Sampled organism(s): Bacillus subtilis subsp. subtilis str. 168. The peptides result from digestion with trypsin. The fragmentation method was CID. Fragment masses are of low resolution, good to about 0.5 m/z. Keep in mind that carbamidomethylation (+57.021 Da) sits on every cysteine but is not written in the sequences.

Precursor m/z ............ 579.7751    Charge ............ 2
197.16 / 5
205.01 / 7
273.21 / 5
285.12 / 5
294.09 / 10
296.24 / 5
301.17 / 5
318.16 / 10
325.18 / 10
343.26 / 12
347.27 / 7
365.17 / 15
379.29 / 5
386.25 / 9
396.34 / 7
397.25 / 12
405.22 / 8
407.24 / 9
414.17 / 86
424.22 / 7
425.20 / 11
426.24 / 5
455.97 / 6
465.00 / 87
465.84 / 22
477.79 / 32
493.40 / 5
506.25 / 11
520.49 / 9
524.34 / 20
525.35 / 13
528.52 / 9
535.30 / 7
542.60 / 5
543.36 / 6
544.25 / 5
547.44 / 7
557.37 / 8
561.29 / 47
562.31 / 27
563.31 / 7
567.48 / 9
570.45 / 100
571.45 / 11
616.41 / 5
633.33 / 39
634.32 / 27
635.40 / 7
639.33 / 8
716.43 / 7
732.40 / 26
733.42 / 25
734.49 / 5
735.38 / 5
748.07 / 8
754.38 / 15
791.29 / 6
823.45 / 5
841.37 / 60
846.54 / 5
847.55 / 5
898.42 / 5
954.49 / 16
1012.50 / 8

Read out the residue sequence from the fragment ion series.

With m/z 579.7751 and charge 2+, the precursor has a neutral mass of 1157.536 Da.

y-ion ladder, read starting at the C-terminus, from H2O plus a proton (19.018):
y? 424.22: +405.20 = residues not identified by this step
y? 639.33: +215.11 = a gap consistent with K/Q + S, or N + T
y? 754.38: +115.05 = D
y? 841.37: +86.99 = S
y? 954.49: +113.12 = L/I
The last y ion falls 204.05 short of MH+, which corresponds to a gap consistent with F + G, or G + M(+15.99)

b ladder (N-terminus first), start = proton (1.007):
b2 205.01: +204.00 = a gap consistent with F + G, or G + M(+15.99)
b3 318.16: +113.15 = L/I
b4 405.22: +87.06 = S
b5 520.49: +115.27 = D
b? 898.42: +377.93 = residues not identified by this step
b? 1012.50: +114.08 = N
Remainder from the last b ion to MH+ minus water: 128.03 = K/Q

Given the precursor mass, the b ion at 898.42 and the y ion at 424.22 break bonds that are 163.09 apart: Y

From these steps alone: [204.00]LSD[215.11]YN(K/Q). I and L are not distinguished.

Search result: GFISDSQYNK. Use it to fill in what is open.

Gap 204.00 -> GF (204.090)
Gap 215.11 -> SQ (215.091)
Whole peptide: calculated 1157.535 Da, measured 1157.536.

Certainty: secure
Labelled peaks:
| m/z | ion |
|---|---|
| 424.22 | y3 |
| 639.33 | y5 |
| 754.38 | y6 |
| 841.37 | y7 |
| 954.49 | y8 |
| 477.79 | y8^2 |
| 205.01 | b2 |
| 318.16 | b3 |
| 405.22 | b4 |
| 520.49 | b5 |
| 898.42 | b8 |
| 1012.50 | b9 |
| 407.24 | y3-NH3 |
| 535.30 | y4-NH3 |
| 823.45 | y7-H2O |
| 570.45 | p-H2O^2 |